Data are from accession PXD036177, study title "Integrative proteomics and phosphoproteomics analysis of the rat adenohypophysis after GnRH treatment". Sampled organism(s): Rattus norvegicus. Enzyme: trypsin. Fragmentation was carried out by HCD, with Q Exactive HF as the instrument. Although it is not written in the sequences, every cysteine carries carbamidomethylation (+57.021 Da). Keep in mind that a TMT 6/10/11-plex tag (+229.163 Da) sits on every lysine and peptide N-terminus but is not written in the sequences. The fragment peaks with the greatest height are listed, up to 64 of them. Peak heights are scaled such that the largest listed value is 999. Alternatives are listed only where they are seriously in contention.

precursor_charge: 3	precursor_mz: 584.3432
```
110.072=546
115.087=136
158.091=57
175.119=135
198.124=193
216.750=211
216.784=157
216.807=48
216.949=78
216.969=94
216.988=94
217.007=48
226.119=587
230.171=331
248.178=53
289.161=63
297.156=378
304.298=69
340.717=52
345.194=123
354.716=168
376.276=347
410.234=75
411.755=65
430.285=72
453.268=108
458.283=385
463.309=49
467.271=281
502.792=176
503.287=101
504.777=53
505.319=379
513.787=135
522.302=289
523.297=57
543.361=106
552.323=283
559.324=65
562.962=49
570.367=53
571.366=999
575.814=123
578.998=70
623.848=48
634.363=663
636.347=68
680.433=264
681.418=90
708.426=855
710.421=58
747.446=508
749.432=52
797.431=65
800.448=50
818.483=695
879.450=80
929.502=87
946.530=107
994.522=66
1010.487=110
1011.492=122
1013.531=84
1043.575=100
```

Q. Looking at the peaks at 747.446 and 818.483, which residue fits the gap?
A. The gap is 71.037, which matches alanine (A), residue mass 71.037.

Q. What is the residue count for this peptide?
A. Length: 11 residues.

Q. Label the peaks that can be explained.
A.
* 376.28 = y1 +K
* 505.32 = y2 +E
* 634.36 = y3 +E
* 747.45 = y4 +I
* 818.48 = y5 +A
* 946.53 = y6 +Q
* 522.30 = y7²⁺ +P
* 345.19 = b1 +D
* 458.28 = b2 +L
* 571.37 = b3 +I
* 708.43 = b4 +H
* 354.72 = b4²⁺
* 467.27 = b6²⁺ +PQ
* 502.79 = b7²⁺ +A
* 559.32 = b8²⁺ +I
* 623.85 = b9²⁺ +E
* 929.50 = y6-NH3
* 513.79 = y7-NH3²⁺
* 430.29 = a2
* 680.43 = a4
* 198.12 = int PQ-CO
* 226.12 = int PQ
* 297.16 = int PQA
* 110.07 = immonium H
* 230.17 = tag ion

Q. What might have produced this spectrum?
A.
1) DLIHPQAIEEK (0.99)

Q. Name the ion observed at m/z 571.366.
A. The peak at m/z 571.366 is b3: the first 3 residues (DLI), charge 1+.

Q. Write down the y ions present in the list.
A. y1, y2, y3, y4, y5, y6 and y7.